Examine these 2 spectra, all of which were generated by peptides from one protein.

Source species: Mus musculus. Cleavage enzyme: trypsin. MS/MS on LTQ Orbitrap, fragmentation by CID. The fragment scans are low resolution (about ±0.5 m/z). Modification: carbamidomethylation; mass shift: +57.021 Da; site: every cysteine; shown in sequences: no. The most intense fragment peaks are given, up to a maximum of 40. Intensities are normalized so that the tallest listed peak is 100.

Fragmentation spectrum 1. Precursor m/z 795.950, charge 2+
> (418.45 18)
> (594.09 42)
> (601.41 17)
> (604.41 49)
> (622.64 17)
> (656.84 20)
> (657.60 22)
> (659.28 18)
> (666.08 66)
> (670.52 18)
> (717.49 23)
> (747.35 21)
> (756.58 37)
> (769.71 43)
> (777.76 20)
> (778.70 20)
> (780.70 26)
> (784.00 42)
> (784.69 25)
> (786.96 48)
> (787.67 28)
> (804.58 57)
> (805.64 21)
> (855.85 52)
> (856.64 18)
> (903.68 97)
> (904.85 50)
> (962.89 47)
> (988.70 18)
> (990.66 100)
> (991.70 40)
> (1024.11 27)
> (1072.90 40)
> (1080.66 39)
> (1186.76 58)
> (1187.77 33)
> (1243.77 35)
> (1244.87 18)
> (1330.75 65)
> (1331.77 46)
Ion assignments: [(990.66, "y9"), (903.68, "y8"), (666.08, "y13^2"), (1330.75, "y13"), (1186.76, "y11"), (804.58, "y7"), (904.85, "y8 13C"), (604.41, "y5"), (786.96, "precursor-H2O^2"), (594.09, "y11^2"), (991.70, "y9 13C"), (1243.77, "y12"), (1187.77, "y11 13C"), (717.49, "y6"), (805.64, "y7 13C"), (1244.87, "y12 13C"), (670.52, "b7-H2O"), (418.45, "y4"), (622.64, "y12^2"), (601.41, "b6")]
Peptide matches:
#1 FLSGPVSVSIWSALK (confidence 99%)

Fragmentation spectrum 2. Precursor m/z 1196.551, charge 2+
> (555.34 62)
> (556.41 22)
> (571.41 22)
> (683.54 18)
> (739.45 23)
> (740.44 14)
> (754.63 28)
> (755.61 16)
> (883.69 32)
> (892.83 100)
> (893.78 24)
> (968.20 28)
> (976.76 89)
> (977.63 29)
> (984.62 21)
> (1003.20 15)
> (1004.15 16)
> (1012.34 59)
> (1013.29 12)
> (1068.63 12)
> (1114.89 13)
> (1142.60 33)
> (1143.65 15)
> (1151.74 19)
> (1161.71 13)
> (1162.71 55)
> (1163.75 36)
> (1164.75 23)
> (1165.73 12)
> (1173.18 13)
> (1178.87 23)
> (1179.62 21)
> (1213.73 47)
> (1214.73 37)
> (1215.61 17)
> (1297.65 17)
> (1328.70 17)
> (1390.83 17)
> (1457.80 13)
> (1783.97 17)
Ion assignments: [(892.83, "y17^2"), (976.76, "y19^2"), (555.34, "y5"), (1012.34, "y20^2"), (1213.73, "y12"), (1214.73, "y12 13C"), (1142.60, "y11"), (883.69, "y8"), (754.63, "y7"), (556.41, "y5 13C"), (1179.62, "b11"), (984.62, "y9"), (683.54, "y6"), (1390.83, "b14-H2O"), (1783.97, "y17"), (1328.70, "y13"), (755.61, "y7 13C"), (1143.65, "y11 13C"), (1003.20, "y20-H2O^2"), (1457.80, "y14"), (1161.71, "b11-H2O"), (1068.63, "y10-NH3")]
Peptide matches:
#1 (pyro)-QEEAPAPTQEDAGTTEAKPEPGR (confidence 99%)

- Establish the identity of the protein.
  Serine/threonine-protein kinase WNK2 (Wnk2, Q3UH66).